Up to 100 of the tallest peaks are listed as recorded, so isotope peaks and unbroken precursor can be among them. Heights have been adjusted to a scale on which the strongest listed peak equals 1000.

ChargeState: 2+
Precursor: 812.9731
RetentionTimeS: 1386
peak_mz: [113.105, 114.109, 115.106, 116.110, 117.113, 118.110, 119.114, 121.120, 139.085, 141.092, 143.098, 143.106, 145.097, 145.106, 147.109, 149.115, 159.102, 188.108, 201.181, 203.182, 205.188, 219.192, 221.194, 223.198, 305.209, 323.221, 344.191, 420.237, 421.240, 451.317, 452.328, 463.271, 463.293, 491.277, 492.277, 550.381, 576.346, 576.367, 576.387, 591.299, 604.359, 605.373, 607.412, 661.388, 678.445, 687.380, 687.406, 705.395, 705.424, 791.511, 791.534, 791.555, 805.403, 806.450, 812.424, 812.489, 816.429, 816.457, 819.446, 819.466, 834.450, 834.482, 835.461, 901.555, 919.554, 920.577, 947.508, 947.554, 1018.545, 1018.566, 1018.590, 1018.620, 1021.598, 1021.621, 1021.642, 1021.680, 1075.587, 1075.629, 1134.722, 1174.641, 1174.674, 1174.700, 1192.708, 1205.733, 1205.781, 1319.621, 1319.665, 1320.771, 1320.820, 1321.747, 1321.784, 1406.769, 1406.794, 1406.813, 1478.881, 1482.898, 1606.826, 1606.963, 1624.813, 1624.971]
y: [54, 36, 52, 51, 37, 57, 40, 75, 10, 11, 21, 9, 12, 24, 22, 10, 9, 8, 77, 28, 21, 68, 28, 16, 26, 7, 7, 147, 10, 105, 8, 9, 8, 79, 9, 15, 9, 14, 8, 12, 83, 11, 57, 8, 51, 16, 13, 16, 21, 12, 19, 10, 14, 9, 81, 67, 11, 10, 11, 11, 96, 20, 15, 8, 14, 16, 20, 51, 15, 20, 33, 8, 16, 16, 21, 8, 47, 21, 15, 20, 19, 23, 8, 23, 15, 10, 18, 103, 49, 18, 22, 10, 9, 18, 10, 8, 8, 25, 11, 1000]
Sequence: [iTRAQ8plex]-DALTEIAGVK[iTRAQ8plex]
Conf.: firm, 99%
Also possible: none
Mods: an iTRAQ 8-plex tag on the N-terminus and an iTRAQ 8-plex tag on K10; Formula: C58[13C]14H125N17[15N]2O22; Precursor mass error: -20.9 ppm; Bond coverage: 9 of 9; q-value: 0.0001
Ion assignments:
- 451.32: y(1)
- 550.38: y(2)
- 607.41: y(3)
- 678.45: y(4)
- 791.53: y(5)
- 920.58: y(6)
- 1021.62: y(7)
- 1134.72: y(8)
- 1205.73: y(9)
- 420.24: b(1)
- 491.28: b(2)
- 604.36: b(3)
- 705.40: b(4)
- 834.45: b(5)
- 947.55: b(6)
- 1018.57: b(7)
- 1075.59: b(8)
- 1174.67: b(9)
- 687.41: b(4)-H2O
- 816.43: b(5)-H2O
- 576.37: a(3)
- 806.45: a(5)
- 1624.97: p
- 113.11: tag reporter
- 114.11: tag reporter
- 115.11: tag reporter
- 116.11: tag reporter
- 117.11: tag reporter
- 118.11: tag reporter
- 119.11: tag reporter
- 121.12: tag reporter
- 421.24: b(1)+i
- 492.28: b(2)+i

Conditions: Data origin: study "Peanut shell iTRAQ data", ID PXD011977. Sample: Arachis hypogaea. Sample details: run type: fraction series; material: shell; extract: high-pH reversed-phase peptide fraction; itraq channels: mixed treatment conditions. Digestion of the proteins employed trypsin. The measurements were made on TripleTOF 5600.